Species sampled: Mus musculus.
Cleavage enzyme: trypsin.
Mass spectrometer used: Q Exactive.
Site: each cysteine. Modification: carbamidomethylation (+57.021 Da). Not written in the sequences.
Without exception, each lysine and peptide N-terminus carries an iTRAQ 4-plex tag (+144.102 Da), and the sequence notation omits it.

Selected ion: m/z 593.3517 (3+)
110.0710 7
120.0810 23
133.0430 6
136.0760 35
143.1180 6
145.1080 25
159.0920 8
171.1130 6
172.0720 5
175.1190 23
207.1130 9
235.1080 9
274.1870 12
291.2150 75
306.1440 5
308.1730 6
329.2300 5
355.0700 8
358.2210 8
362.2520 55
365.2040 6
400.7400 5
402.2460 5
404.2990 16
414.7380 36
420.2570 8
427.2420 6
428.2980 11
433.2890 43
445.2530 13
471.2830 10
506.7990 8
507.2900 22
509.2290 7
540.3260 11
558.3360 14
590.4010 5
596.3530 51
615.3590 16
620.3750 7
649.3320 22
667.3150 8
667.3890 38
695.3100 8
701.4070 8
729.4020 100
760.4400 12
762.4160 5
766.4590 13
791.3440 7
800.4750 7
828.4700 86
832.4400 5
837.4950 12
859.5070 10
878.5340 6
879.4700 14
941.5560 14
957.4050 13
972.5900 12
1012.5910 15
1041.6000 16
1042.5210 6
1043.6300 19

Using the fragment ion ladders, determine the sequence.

The neutral mass is 1777.033 Da for the 3+ precursor at m/z 593.3517.

y series, C-terminal end first, starting from the mass of water plus a proton (19.018):
y1 291.2150: +272.1972 = K(+144.10)
y2 362.2520: +71.0370 = A
y3 433.2890: +71.0370 = A
y4 596.3530: +163.0640 = Y
y5 667.3890: +71.0360 = A
y6 766.4590: +99.0700 = V
y7 837.4950: +71.0360 = A
From the last y ion up to MH+: 940.55 = unidentified residues

We read the b series from the N-terminus, starting from a proton (1.007):
b2 358.2210: +357.2137 = tentatively G + R, or N + V, after taking off the terminal +144.10, order unknown
b3 445.2530: +87.0320 = S
b4 558.3360: +113.0830 = L/I
b5 615.3590: +57.0230 = G
b6 729.4020: +114.0430 = N
b7 828.4700: +99.0680 = V
b8 941.5560: +113.0860 = L/I
b9 1012.5910: +71.0350 = A

Together the steps give <gap 357.2137>SLGNVLAVAYAAK, with each open stretch written as its mass. L stands for leucine or isoleucine, which have the same mass.

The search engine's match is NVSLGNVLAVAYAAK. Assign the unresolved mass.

[iTRAQ4plex]-NV weighs 357.213, for the gap of 357.2137.
Its calculated mass is 1777.034 Da, and the precursor gives 1777.033.

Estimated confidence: high, 99%
What each peak is: 136.0760 is immonium Y, 143.1180 is int. LG-28, 145.1080 is tag ion, 171.1130 is int. LG, 172.0720 is int. GN, 207.1130 is int. AY-28, 235.1080 is int. AY, 274.1870 is y1-17, 291.2150 is y1, 306.1440 is int. AYA, 358.2210 is b2, 362.2520 is y2, 427.2420 is b3-18, 433.2890 is y3, 445.2530 is b3, 540.3260 is b4-18, 558.3360 is b4, 596.3530 is y4, 615.3590 is b5, 667.3890 is y5, 701.4070 is a6, 729.4020 is b6, 766.4590 is y6, 800.4750 is a7, 828.4700 is b7, 837.4950 is y7, 941.5560 is b8, 1012.5910 is b9